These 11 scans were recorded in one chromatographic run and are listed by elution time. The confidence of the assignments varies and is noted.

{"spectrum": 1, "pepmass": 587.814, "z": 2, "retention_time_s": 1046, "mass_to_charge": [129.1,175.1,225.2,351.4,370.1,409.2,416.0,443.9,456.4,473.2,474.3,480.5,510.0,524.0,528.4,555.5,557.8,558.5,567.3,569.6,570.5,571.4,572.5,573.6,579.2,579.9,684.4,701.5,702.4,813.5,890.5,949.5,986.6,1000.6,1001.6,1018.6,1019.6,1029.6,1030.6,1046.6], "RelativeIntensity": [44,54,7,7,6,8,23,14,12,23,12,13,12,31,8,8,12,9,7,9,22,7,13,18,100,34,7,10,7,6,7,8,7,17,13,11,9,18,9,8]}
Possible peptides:
1. KSEQEERLR | firm
Formula: C47H83N17O18
Calculated monoisotopic mass: 1173.6102 Da
Backbone bonds with an ion: 6 of 8
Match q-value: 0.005
Protein's organism: Trypanosoma brucei
Fragment annotation:
m/z 175.1: y1
m/z 573.6: y4
m/z 416.0: y6++
m/z 480.5: y7++
m/z 1046.6: y8
m/z 524.0: y8++
m/z 473.2: b4
m/z 1000.6: b8
m/z 555.5: y4-H2O
m/z 684.4: y5-H2O
m/z 813.5: y6-NH3
m/z 1029.6: y8-NH3
m/z 456.4: b4-NH3
m/z 579.2: precursor-H2O++
m/z 1001.6: b8 isotope
m/z 1030.6: y8-NH3 isotope

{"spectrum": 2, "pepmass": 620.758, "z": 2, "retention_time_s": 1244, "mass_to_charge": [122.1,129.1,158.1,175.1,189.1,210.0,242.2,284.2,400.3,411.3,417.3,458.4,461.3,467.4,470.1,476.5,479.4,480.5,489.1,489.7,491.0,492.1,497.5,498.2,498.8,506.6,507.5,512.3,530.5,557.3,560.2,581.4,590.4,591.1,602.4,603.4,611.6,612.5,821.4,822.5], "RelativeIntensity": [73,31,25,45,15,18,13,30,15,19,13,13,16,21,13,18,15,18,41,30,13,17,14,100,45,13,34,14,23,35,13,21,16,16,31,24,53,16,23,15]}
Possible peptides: no peptide assigned

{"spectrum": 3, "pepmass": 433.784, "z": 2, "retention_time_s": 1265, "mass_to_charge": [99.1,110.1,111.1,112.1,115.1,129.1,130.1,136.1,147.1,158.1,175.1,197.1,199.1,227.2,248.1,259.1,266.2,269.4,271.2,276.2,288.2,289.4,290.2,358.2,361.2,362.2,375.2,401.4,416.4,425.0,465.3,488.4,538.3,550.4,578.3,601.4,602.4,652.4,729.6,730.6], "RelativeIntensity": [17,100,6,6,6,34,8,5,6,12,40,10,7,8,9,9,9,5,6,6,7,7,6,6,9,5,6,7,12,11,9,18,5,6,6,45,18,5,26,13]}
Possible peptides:
1. HKIIVTR | firm
Formula: C39H71N13O9
Calculated monoisotopic mass: 865.5498 Da
Backbone bonds with an ion: 6 of 6
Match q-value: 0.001
Fragment annotation:
m/z 175.1: y1
m/z 276.2: y2
m/z 375.2: y3
m/z 488.4: y4
m/z 601.4: y5
m/z 729.6: y6
m/z 266.2: b2
m/z 158.1: y1-NH3
m/z 259.1: y2-NH3
m/z 358.2: y3-NH3
m/z 248.1: b2-H2O
m/z 361.2: b3-H2O
m/z 425.0: precursor-H2O++
m/z 602.4: y5 isotope
m/z 730.6: y6 isotope

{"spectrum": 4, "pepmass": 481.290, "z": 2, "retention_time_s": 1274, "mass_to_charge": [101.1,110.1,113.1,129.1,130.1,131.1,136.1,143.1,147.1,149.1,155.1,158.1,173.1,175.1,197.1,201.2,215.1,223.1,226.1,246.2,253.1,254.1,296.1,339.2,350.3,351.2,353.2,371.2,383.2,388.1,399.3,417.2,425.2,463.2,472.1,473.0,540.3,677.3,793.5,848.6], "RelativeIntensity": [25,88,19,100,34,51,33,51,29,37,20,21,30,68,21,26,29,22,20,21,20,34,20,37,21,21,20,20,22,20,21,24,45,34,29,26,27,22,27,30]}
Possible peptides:
1. LSASQSLKK | tentative
Fragment annotation:
m/z 147.1: y1
m/z 388.1: y3
m/z 848.6: y8
m/z 425.2: y8++
m/z 201.2: b2
m/z 129.1: y1-H2O
m/z 254.1: b3-H2O
m/z 173.1: a2

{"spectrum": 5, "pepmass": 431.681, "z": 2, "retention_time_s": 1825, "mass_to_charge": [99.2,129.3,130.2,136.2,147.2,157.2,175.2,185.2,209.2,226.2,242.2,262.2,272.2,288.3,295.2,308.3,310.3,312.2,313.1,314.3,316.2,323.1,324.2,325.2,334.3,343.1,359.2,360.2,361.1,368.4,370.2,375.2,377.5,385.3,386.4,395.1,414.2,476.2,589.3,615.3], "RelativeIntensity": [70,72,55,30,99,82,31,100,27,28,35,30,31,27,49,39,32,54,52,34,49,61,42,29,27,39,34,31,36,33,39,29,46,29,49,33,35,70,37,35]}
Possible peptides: none found

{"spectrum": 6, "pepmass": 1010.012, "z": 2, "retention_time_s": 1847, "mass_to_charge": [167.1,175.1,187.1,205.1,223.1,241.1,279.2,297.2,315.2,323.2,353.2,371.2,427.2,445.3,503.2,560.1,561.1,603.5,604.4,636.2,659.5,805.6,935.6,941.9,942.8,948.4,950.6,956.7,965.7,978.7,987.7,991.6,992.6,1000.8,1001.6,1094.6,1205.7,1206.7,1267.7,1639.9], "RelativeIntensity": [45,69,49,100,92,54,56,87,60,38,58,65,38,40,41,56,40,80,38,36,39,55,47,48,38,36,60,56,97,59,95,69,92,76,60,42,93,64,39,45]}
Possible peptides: unknown

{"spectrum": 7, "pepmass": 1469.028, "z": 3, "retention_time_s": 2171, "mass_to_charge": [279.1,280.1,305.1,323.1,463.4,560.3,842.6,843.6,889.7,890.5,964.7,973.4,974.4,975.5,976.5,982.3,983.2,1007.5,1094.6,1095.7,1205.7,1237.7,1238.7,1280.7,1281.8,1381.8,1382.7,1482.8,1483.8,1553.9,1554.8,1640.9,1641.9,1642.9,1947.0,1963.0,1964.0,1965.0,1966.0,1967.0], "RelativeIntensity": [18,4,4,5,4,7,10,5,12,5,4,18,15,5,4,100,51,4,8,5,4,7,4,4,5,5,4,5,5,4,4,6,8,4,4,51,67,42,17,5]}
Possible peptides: no reliable match

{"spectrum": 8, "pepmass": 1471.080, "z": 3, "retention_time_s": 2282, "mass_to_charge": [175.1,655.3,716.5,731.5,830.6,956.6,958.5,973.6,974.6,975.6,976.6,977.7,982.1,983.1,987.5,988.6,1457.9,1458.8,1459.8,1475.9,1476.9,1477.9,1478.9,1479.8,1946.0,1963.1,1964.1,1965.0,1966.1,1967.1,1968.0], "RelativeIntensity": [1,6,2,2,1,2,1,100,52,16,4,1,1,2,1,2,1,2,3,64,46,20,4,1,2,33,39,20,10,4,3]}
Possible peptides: not identified

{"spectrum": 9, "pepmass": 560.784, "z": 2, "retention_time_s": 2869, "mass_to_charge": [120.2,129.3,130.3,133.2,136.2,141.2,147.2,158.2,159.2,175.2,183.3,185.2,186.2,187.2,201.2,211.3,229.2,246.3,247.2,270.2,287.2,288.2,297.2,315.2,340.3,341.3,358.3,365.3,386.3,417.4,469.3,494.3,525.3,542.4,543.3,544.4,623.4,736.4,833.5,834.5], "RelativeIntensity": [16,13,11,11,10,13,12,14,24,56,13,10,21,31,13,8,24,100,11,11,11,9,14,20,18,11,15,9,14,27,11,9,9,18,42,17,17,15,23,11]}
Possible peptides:
1. GETPLEEFAK | good
Formula: C50H77N11O18
Calculated monoisotopic mass: 1119.5448 Da
Backbone bonds with an ion: 7 of 9
Fragment annotation:
m/z 147.2: y1
m/z 365.3: y3
m/z 494.3: y4
m/z 623.4: y5
m/z 736.4: y6
m/z 833.5: y7
m/z 417.4: y7++
m/z 187.2: b2
m/z 288.2: b3
m/z 129.3: y1-H2O
m/z 201.2: y2-NH3
m/z 270.2: b3-H2O
m/z 159.2: a2
m/z 120.2: imm(F)
m/z 834.5: y7 isotope

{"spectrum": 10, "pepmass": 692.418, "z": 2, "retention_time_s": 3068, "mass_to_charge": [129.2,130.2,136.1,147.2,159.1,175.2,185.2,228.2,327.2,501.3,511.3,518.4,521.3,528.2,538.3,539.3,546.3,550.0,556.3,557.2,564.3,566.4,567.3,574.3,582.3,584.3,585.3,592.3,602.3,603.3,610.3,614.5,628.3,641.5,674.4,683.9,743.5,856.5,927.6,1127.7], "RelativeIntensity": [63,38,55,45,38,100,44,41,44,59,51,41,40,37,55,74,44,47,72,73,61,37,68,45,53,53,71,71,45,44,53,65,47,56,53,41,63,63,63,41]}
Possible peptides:
1. VLRFNLPGALQR | tentative
Fragment annotation:
m/z 175.2: y1
m/z 641.5: y6
m/z 743.5: b6
m/z 185.2: a2

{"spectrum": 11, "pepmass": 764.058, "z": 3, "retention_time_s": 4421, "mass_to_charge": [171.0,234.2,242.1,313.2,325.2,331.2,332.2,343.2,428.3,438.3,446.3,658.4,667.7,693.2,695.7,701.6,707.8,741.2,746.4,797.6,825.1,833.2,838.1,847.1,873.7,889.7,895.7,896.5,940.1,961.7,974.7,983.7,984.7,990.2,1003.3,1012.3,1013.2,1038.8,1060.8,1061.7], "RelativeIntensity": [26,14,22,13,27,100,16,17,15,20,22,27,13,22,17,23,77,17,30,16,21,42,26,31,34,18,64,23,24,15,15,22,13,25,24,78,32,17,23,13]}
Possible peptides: unknown

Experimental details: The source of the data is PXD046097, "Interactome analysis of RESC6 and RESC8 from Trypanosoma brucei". The sample is from Trypanosoma brucei. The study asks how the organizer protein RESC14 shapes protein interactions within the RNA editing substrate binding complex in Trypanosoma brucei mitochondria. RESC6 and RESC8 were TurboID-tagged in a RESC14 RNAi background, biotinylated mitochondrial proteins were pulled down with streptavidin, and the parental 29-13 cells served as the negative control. Recorded for this sample: strain: procyclic form 29-13; material: mitochondrial extract; extract: streptavidin pulldown of biotinylated proteins; genotype: RESC8-TurboID, RESC14 RNAi. Protein digestion was performed with trypsin. Peptides were fragmented with HCD and the spectra were recorded on Orbitrap Fusion Lumos. Fragment tolerance: 0.5 m/z.